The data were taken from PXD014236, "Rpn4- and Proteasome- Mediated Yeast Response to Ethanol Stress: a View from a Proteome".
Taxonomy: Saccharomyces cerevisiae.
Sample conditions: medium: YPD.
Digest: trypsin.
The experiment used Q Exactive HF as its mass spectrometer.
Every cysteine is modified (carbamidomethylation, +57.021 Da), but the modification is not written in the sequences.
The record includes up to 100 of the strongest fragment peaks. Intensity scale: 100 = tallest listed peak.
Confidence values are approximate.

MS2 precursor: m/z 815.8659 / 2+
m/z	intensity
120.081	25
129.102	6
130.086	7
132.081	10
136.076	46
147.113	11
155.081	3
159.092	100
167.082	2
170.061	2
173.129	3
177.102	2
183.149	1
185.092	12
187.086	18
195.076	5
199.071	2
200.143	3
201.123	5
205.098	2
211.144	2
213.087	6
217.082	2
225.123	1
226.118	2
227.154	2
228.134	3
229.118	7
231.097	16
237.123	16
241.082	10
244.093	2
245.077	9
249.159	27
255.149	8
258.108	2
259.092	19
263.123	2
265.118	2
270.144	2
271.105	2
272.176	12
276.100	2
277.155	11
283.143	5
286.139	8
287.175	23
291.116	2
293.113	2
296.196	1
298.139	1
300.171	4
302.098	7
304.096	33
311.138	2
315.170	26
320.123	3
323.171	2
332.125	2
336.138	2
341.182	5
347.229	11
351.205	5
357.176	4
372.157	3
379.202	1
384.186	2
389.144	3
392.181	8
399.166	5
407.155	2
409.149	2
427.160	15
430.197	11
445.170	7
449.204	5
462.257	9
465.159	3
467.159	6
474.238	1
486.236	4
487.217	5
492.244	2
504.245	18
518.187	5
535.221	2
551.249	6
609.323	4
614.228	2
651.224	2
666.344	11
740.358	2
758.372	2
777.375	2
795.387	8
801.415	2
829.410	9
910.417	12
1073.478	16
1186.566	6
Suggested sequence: EEWLYDEGFDSIK
Assignment confidence: almost certain
Other candidates: n/a
PTMs: none | Elemental formula: C75H103N15O26 | Calculated monoisotopic mass: 1629.7199 Da | Bonds covered: 10 of 12 | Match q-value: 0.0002 | Taxon: Saccharomyces cerevisiae | Residues the ladder does not order: S11-I12
What each peak is:
120.081: imm(F)
129.102: y1-H2O+
130.086: y1-NH3+
136.076: imm(Y)
147.113: y1+
159.092: imm(W)
173.129: int. SI-CO
177.102: int. GF-CO
201.123: int. SI
205.098: int. GF
217.082: int. DE-CO
231.097: a2+
241.082: b2-H2O+
245.077: int. DE
249.159: int. LY-CO
259.092: b2+
272.176: int. WL-CO
277.155: int. LY
300.171: int. WL
302.098: int. DEG
320.123: int. GFD
347.229: y3+
392.181: int. LYD
407.155: int. GFDS
427.160: b3-H2O+
445.170: b3+
462.257: y4+
465.159: int. YDEG
609.323: y5+
666.344: y6+
777.375: y7-H2O+
795.387: y7+
910.417: y8+
1073.478: y9+
1186.566: y10+